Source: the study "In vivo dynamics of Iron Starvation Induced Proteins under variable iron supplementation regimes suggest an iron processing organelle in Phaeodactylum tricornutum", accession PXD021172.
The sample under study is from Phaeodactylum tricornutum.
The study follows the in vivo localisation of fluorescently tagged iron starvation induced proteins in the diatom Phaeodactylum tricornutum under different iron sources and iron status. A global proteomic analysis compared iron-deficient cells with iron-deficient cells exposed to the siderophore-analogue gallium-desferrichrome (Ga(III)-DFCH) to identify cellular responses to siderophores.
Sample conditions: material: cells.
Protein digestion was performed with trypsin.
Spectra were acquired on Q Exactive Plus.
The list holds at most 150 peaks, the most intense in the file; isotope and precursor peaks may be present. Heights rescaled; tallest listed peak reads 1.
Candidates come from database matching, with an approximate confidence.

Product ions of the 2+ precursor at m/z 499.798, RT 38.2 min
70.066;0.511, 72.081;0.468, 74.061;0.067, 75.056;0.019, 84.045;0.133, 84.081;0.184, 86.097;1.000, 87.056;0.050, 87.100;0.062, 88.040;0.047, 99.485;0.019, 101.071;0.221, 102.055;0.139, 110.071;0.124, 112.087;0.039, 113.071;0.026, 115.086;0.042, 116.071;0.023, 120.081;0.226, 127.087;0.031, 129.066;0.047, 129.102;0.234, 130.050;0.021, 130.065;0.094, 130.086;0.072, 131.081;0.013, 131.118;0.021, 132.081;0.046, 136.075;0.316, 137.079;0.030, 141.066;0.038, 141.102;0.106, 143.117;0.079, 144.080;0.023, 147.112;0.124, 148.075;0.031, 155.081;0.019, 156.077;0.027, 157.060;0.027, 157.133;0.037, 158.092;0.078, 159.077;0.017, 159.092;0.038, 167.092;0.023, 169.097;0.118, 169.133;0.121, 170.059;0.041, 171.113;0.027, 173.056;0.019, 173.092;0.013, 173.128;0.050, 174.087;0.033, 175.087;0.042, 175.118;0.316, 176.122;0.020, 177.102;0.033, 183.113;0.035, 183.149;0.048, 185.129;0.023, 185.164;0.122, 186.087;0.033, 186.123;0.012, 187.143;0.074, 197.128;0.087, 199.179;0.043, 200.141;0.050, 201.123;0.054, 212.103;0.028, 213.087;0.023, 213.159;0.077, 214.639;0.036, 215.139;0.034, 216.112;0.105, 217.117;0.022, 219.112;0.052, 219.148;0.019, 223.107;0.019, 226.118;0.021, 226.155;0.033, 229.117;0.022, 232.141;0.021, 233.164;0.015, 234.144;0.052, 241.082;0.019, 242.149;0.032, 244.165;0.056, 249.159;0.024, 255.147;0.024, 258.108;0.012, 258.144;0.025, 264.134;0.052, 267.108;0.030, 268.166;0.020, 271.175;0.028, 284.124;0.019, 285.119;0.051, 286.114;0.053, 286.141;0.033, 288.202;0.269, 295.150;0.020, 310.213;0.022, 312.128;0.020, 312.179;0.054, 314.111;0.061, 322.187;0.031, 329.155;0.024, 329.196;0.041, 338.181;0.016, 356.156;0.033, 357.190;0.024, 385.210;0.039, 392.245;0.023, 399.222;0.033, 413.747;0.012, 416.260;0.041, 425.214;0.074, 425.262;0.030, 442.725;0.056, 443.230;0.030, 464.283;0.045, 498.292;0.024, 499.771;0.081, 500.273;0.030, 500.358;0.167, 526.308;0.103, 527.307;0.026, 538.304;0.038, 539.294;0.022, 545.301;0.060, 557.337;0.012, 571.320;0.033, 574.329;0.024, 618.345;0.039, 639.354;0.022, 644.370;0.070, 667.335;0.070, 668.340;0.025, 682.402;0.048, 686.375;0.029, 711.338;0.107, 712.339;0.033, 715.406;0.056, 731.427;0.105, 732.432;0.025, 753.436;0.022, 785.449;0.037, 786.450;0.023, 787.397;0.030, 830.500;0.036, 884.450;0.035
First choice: APVID(cam)LVSK (fair, 70%)
Precursor neutral mass: 997.581 Da
Fragment annotation: 70.066 (immonium P), 72.081 (immonium V), 84.081 (immonium K-NH3), 86.097 (immonium L/I), 87.100 (immonium L/I+i), 129.102 (y1-H2O), 130.086 (y1-NH3), 141.102 (a2), 147.112 (y1), 169.097 (b2), 234.144 (y2), 268.166 (b3), 310.213 (internal-PVI), 385.210 (internal-VID(cam)), 399.222 (internal-ID(cam)L), 498.292 (internal-VID(cam)L), 618.345 (y5), 731.427 (y6), 732.432 (y6+i), 830.500 (y7)